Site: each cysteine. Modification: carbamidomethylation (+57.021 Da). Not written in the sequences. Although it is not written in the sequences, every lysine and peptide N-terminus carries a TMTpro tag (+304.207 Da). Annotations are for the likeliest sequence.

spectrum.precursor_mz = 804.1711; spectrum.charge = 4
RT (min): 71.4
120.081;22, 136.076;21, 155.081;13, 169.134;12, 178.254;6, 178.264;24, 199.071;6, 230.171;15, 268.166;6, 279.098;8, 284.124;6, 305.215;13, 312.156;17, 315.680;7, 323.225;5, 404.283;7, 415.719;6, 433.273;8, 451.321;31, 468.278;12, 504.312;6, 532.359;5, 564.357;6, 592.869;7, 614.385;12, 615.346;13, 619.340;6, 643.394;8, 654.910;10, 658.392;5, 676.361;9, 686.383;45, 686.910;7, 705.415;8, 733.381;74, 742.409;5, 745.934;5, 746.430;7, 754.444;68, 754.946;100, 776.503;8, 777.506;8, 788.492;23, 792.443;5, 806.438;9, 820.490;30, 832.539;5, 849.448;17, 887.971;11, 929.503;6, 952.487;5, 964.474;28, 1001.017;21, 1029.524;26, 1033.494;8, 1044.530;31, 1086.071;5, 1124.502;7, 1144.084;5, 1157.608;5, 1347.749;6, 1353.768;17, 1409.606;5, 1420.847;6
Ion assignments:
- 451.321: y1
- 564.357: y4++
- 592.869: y5++
- 643.394: y6++
- 686.910: y7++
- 820.490: y10++
- 468.278: b1
- 615.346: b2
- 686.383: b3
- 849.448: b4
- 964.474: b5
- 1124.502: b6
- 532.359: y4-CH4SO++
- 654.910: y7-CH4SO++
- 788.492: y10-CH4SO++
- 1409.606: b9-H2O
- 658.392: a3
- 268.166: internal PGI
- 120.081: F immonium
- 136.076: Y immonium
- 305.215: intact tag
Candidates: {"YFAYDCESSFPGISTGPM(ox)KK": 0.99}
PTMs: oxidation on M18 | Elemental formula: C127[13C]21H224N26[15N]6O42S2 | Theoretical neutral mass: 3212.6344 Da | Bond coverage: 12 of 19 | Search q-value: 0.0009 | Observed mass: 3212.655 Da | Stretches of unproven order: E7-F10, P11-I13, P17-K19

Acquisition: Sample: Mus musculus. Conditions of this sample: material: heart. The digesting enzyme was trypsin. Mass spectrometer Orbitrap Fusion Lumos, fragmentation HCD.